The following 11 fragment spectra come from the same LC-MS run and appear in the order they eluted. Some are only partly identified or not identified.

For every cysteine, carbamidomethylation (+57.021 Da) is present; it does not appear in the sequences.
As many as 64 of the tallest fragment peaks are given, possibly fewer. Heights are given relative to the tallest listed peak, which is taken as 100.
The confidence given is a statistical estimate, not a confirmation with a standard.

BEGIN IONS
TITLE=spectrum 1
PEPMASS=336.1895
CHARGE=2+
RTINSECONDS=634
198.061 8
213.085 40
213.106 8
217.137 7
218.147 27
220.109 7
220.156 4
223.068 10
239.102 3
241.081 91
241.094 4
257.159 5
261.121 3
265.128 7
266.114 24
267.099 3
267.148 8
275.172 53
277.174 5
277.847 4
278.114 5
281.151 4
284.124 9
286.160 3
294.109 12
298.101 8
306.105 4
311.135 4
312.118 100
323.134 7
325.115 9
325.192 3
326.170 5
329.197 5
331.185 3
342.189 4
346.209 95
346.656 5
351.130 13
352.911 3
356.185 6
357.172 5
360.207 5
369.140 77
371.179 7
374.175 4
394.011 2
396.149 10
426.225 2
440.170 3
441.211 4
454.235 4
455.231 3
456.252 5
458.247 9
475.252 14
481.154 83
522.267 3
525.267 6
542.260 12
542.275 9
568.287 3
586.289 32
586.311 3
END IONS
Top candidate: LT(-18.01)EAGAK
Probability: 85%
Alternative assignments: something else - 15%
Molecular formula: C29H50N8O10
Cleavages seen: 5 of 6
Taxon: Caulobacter vibrioides
Marked peaks:
y4	346.21
y3	275.17
y2	218.15
int(T(-18.01)EA-H2O)	266.11
y5	475.25
int(T(-18.01)EA)	284.12
b6	525.27
y3-H2O	257.16
b3	326.17
b5	454.24

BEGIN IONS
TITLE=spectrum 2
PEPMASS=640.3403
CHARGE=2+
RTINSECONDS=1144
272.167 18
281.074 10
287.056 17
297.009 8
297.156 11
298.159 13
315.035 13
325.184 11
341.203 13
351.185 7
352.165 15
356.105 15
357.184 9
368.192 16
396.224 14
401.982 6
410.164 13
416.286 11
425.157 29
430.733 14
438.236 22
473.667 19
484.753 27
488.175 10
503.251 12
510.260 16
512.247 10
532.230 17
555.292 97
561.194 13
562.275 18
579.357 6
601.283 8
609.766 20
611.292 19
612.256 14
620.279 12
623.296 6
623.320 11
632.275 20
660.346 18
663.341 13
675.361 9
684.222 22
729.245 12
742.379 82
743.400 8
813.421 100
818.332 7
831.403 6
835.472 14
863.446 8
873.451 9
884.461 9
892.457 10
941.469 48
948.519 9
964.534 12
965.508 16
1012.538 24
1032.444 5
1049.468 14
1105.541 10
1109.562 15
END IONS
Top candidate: AVPAGAAPAAQ(+0.98)AQR
Probability: 55%
Alternative assignments: AVPAGAAPAAQAQ(+0.98)R - 30%
Positional isomers that this scan does not fully resolve.
Taxon: Caulobacter vibrioides
Marked peaks for the leading candidate:
y8	813.42
y12++	555.29
y7	742.38
y10	941.47
int(PAGAA)	368.19
y12	1109.56
b5	396.22
y4	503.25
int(PAGA)	297.16
int(VPAG)	325.18
y9	884.46
y3-NH3	357.18

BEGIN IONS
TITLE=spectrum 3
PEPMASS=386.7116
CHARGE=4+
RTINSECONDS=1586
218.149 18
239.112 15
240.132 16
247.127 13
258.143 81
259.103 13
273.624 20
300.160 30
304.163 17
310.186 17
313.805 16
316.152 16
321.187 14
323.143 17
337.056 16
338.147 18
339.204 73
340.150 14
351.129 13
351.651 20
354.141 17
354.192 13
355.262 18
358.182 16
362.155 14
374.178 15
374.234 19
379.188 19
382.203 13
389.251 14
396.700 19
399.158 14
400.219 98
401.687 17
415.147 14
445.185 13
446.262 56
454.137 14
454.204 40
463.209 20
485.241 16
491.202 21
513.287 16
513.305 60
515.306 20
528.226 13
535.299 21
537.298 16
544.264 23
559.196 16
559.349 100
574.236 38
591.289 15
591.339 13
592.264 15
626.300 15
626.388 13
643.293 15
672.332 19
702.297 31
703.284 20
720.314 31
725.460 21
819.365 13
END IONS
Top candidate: GAESHHTVVLID(-18.01)GVK
Probability: 35%
Alternative assignments: something else - 65%
Marked peaks:
y4	400.22
y5	513.31
b7-H2O	702.30
b7	720.31
int(ESHH)	491.20
y7	725.46
b7-H2O++	351.65
int(SHHT)	463.21
int(ESH)	354.14
int(SHH)	362.16
y11-H2O++	591.34
b11+++	382.20
y6	626.39
b8	819.37

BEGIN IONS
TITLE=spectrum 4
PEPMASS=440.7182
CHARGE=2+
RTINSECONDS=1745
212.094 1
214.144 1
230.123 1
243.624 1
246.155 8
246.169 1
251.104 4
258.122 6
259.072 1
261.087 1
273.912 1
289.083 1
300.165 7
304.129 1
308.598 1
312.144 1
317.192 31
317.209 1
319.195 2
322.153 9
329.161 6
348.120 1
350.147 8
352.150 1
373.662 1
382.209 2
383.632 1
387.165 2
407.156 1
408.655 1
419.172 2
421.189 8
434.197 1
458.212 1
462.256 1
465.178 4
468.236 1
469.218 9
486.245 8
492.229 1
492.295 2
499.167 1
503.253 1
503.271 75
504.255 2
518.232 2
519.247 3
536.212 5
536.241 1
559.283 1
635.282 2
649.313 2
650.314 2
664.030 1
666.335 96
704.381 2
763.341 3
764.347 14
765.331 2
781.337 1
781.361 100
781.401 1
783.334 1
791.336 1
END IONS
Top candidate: VDYWAAR
Probability: 99%
Molecular formula: C41H57N11O11
Cleavages seen: 5 of 6
Taxon: Caulobacter vibrioides
Cleavage: one end was not made by the enzyme
Marked peaks:
y6	781.36
y5	666.34
y4	503.27
y3	317.19
int(YW-CO)	322.15
y4-NH3	486.25
int(YW)	350.15
int(YWA)	421.19
y2	246.16
y3-NH3	300.17
int(WA)	258.12
int(WAA)	329.16
int(DYWA)	536.21
int(DYW)	465.18
y5-NH3	649.31
b5	635.28
y4-NH3++	243.62

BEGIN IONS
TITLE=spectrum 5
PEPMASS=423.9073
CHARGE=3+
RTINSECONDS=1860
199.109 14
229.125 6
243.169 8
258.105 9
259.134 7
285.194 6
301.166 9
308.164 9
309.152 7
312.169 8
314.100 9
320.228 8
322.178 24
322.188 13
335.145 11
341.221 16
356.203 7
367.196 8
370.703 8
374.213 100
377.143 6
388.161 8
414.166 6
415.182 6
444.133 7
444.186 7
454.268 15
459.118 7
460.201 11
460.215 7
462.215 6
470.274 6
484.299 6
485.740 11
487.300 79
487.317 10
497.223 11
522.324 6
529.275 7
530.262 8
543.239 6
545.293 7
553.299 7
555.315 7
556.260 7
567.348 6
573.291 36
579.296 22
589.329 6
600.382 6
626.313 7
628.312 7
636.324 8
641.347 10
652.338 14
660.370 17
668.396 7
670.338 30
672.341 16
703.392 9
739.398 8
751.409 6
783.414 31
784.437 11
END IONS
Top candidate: PLKDTDILGAAR
Probability: 75%
Alternative assignments: something else - 25%
Marked peaks:
y4	374.21
y5	487.30
b7	783.41
b6	670.34
b4	454.27
b6-H2O	652.34
int(KDTD)	460.20
b5	555.32
y4-H2O	356.20
y5-NH3	470.27
y6	600.38

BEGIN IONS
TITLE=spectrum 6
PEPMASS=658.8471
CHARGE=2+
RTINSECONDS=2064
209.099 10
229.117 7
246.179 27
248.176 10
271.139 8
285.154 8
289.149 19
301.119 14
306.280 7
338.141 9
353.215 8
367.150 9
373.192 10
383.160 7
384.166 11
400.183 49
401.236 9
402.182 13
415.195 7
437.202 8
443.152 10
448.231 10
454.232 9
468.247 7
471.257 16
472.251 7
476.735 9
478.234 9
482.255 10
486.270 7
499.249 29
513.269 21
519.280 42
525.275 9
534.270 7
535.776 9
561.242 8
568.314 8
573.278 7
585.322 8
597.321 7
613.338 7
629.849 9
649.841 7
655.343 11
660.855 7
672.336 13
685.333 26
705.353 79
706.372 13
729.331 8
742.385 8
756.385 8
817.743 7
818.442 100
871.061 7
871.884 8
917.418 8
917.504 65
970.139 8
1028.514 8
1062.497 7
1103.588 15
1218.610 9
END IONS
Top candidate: VN(+0.98)GQVIWASDVK
Probability: 85%
Alternative assignments: VNGQ(+0.98)VIWASDVK - 5%
Positional isomers that this scan does not fully resolve.
Molecular formula: C59H93N15O19
Cleavages seen: 5 of 11
Taxon: Caulobacter vibrioides
Marked peaks for the leading candidate:
y7	818.44
y6	705.35
y8	917.50
b4	400.18
y5	519.28
b5	499.25
y2	246.18
a5	471.26
int(GQV)	285.15
parent-H2O++	649.84
b4-NH3	383.16

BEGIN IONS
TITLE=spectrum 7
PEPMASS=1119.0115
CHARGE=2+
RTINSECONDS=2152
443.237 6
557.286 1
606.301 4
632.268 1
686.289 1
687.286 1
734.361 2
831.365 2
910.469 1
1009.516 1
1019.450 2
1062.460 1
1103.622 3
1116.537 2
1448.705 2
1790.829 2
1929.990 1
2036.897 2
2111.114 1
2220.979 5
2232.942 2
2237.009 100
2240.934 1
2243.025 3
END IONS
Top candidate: LSMN(+0.98)GQAQGDLSNWQYGPNR
Probability: 85%
Alternative assignments: something else - 15%
Molecular formula: C94H141N29O33S
Cleavages seen: 8 of 19
Taxon: Caulobacter vibrioides
Marked peaks:
parent	2237.01
y4	443.24
y5	606.30
y6	734.36
y18	2036.90
b8	831.37
y16	1790.83
y19++	1062.46
b7-NH3	686.29
b6	632.27

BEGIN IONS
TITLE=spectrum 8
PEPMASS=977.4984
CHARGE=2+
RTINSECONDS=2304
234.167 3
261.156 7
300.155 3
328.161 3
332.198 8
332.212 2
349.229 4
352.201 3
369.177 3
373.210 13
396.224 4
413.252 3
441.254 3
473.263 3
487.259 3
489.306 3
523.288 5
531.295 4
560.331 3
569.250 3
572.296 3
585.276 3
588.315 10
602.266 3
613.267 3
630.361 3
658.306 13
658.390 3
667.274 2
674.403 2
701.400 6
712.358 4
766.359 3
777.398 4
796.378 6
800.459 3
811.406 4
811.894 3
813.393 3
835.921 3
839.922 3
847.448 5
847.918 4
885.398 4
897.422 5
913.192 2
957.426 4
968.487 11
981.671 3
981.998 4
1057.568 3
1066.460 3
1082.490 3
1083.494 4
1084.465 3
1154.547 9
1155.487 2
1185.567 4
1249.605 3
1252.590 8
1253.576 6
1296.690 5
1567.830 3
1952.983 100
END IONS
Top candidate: FLAAQGLVAWTHGN(+0.98)NPEK
Probability: 25%
Alternative assignments: something else - 75%
Marked peaks:
y3	373.21
parent-H2O++	968.49
b6	588.32
b3	332.20
b2	261.16
y11	1253.58
b7	701.40
y8	897.42
y9	1083.49
b5	531.30
y13++	712.36
b8	800.46
int(AAQG)	328.16
y10-NH3++	569.25
y15++	811.89
y9-NH3	1066.46
b10	1057.57
y4	487.26
b16++	839.92

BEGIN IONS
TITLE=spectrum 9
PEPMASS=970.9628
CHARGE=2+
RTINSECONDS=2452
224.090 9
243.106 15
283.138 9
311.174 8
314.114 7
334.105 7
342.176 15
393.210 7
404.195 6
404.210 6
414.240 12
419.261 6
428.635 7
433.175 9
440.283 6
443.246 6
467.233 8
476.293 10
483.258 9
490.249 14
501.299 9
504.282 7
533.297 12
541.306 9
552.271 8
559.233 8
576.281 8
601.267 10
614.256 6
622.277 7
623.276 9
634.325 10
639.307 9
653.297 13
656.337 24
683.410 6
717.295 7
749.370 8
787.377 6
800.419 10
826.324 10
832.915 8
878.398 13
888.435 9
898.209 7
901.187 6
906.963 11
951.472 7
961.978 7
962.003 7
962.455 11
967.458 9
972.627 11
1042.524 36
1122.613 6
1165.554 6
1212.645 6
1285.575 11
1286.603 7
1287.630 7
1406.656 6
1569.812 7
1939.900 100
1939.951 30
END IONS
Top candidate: NQVNLSPFYEN(+0.98)GPFSAR
Probability: 80%
Alternative assignments: something else - 20%
Marked peaks:
b6	656.34
b3	342.18
b2	243.11
y8	878.40
parent-NH3++	962.46
y11	1285.58
y6	634.33
b6-NH3	639.31
y7	749.37
b5-NH3	552.27

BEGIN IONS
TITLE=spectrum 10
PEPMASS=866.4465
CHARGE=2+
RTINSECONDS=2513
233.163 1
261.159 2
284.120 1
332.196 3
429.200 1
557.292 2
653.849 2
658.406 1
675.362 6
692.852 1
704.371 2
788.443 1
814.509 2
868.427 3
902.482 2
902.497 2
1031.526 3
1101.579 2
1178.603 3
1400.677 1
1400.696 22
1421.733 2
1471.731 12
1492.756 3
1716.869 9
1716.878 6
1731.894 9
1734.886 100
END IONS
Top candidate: FIAPDSN(+0.98)GDGVADLVLK
Probability: 80%
Alternative assignments: something else - 20%
Marked peaks:
y14	1400.70
y15	1471.73
b3	332.20
b2	261.16
y11	1101.58
y8	814.51
a2	233.16
y6	658.41

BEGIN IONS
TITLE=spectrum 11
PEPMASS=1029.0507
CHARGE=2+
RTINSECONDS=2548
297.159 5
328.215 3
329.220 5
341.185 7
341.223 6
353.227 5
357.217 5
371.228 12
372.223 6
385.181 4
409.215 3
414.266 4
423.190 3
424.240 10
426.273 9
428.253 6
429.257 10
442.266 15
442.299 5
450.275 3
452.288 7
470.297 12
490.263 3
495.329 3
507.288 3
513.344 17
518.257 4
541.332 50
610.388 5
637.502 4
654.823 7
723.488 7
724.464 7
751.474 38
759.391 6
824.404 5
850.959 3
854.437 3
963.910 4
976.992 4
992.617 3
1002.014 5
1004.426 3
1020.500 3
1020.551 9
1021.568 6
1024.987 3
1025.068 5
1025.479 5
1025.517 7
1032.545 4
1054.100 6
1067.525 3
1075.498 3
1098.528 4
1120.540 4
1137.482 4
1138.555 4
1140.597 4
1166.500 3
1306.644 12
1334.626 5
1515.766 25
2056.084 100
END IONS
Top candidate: unidentified

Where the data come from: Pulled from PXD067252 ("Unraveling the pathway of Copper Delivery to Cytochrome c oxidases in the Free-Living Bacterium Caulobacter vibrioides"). Sample source (organism): Caulobacter vibrioides NA1000. Conditions of this sample: strain: NA1000; material: whole cells. Enzyme: trypsin. What were the spectra measured on? timsTOF Pro.